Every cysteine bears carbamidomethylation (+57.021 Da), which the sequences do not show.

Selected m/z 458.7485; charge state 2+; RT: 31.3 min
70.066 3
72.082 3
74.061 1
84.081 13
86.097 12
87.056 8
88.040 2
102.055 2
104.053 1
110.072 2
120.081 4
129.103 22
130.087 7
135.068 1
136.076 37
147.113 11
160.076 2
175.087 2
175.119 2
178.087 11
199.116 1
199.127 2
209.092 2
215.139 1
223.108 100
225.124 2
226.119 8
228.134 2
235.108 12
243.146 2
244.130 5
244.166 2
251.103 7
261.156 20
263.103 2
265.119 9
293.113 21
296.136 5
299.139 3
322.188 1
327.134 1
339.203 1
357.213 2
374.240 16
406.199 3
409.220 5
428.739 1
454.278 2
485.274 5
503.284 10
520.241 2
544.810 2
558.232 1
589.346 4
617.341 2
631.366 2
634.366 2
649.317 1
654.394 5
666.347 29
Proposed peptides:
* DFSAHIVK | 0.60
* EGVAWINK | 0.20
More than one sequence is compatible with the scan.
Peak labels, assuming the first:
70.066 3 ?
72.082 3 Imm-V
74.061 1 ?
84.081 13 Imm-K-NH3
86.097 12 Imm-L/I
87.056 8 ?
88.040 2 a1
102.055 2 ?
104.053 1 ?
110.072 2 Imm-H
120.081 4 Imm-F
129.103 22 y1-H2O
130.087 7 y1-NH3
135.068 1 ?
136.076 37 ?
147.113 11 y1
160.076 2 ?
175.087 2 ?
175.119 2 ?
178.087 11 ?
199.116 1 ?
199.127 2 ?
209.092 2 ?
215.139 1 ?
223.108 100 ?
225.124 2 ?
226.119 8 ?
228.134 2 ?
235.108 12 a2
243.146 2 ?
244.130 5 ?
244.166 2 ?
251.103 7 ?
261.156 20 ?
263.103 2 b2
265.119 9 ?
293.113 21 ?
296.136 5 ?
299.139 3 ?
322.188 1 ?
327.134 1 ?
339.203 1 ?
357.213 2 ?
374.240 16 ?
406.199 3 ?
409.220 5 ?
428.739 1 ?
454.278 2 ?
485.274 5 ?
503.284 10 ?
520.241 2 ?
544.810 2 ?
558.232 1 b5
589.346 4 ?
617.341 2 ?
631.366 2 ?
634.366 2 ?
649.317 1 ?
654.394 5 y6
666.347 29 ?

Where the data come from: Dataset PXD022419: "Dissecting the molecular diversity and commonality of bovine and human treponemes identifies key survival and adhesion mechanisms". Experimental condition: organism: Treponema phagedenis; material: cell pellet. Enzyme: trypsin. Mass spectrometer used: Q Exactive.